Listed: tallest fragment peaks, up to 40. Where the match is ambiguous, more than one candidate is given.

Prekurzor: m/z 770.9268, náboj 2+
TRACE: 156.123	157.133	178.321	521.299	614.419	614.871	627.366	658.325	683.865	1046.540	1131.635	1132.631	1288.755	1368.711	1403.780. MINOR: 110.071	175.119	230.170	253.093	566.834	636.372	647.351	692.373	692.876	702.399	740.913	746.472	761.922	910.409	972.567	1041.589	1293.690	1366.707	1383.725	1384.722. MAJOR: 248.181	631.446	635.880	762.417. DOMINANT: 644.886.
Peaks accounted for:
m/z 175.12: y1 +R
m/z 631.45: y3 +VK[TMT6plex]
m/z 746.47: y4 +D
m/z 972.57: y6 +PE
m/z 910.41: b6
m/z 683.87: b8^2 +VK[TMT6plex]
m/z 614.42: y3-NH3
m/z 1041.59: y7-H2O
m/z 521.30: y7-H2O^2
m/z 761.92: parent-H2O^2
m/z 762.42: parent-NH3^2
m/z 110.07: imm(H)
m/z 230.17: whole tag
Assignment: [TMT6plex]-HDSPEDVK[TMT6plex]R (confident)
PTMs: a TMT 6/10/11-plex tag on the N-terminus and a TMT 6/10/11-plex tag on K8
Formula: C60[13C]8H111N17[15N]2O21
Mass error: -1.3 ppm
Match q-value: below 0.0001
From protein: Stress-induced-phosphoprotein 1 (STIP1, P31948)
Protein's organism: Homo sapiens
Observed mass: 1539.839 Da
Stretches of unproven order: H1-S3, P4-E5, V7-K8

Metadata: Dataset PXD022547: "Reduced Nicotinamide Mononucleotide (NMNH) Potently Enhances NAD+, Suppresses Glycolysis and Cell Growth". Sample origin: Homo sapiens. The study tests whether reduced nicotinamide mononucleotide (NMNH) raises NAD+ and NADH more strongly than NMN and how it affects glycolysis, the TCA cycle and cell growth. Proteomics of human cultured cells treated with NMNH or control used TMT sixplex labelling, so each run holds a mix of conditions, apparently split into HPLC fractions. The sample: material: cultured cells. The peptides result from digestion with trypsin. Instrument: Orbitrap Fusion Lumos; fragmentation: HCD.